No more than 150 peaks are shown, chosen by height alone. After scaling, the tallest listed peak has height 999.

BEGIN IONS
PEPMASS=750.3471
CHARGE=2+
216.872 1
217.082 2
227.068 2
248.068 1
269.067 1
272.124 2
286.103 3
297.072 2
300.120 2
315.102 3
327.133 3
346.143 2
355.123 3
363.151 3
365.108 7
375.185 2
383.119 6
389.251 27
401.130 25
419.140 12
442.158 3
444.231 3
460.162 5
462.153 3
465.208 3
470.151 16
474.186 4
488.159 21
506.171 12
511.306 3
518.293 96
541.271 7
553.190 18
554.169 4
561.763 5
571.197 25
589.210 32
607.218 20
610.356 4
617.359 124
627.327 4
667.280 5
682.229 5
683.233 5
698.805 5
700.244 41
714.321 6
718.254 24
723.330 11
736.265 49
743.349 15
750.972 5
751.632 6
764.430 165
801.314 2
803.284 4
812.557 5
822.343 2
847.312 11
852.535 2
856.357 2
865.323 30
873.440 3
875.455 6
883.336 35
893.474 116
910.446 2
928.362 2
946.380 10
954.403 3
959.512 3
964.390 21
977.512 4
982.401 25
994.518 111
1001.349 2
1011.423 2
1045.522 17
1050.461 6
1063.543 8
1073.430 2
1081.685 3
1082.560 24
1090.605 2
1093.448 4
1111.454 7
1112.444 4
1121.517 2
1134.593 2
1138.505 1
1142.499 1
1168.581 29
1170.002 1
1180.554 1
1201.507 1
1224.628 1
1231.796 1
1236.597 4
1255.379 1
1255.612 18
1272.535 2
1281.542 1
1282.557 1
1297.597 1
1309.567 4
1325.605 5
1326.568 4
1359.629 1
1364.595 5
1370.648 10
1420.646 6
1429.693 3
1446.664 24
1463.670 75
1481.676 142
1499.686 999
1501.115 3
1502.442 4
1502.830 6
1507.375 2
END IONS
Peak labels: 1499.686 = precursor, 764.430 = y5, 617.359 = y4, 893.474 = y6, 994.518 = y7, 518.293 = y3, 736.265 = b7, 883.336 = b8, 589.210 = b6-H2O, 865.323 = b8-H2O, 1168.581 = y9, 389.251 = y2, 401.130 = b4-H2O, 982.401 = b9, 718.254 = b7-H2O, 488.159 = b5-H2O, 964.390 = b9-H2O, 607.218 = b6, 1255.612 = y10, 419.140 = b4, 506.171 = b5, 1370.648 = y11, 1063.543 = y8-H2O, 1111.454 = b10, 541.271 = y8²⁺, 875.455 = y6-H2O, 954.403 = a9, 363.151 = internal SSST, 227.068 = b2-H2O, 217.082 = a2
Rank 1: EDSSSTEFVEK[+86.0368]R, 0.90
Modified residues: hydroxyisobutyrylation on K11
Monoisotopic mass: 1498.6787 Da
Error: +0.6 ppm
Share of listed intensity explained: 75%
Bond coverage: 10 of 11
Protein match: Sorting nexin-2 (Snx2, Q9CWK8)
Location: 224-235
Precursor neutral mass: 1498.680 Da
Order not shown by the fragments: K11-R12

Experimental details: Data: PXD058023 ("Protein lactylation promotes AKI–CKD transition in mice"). Source organism: Mus musculus. Conditions of this sample: material: kidney. The digestion used trypsin. Instrument used: timsTOF Pro. Peaks come from MaxQuant's processed lists, in which most multiply charged fragments are given as 1+.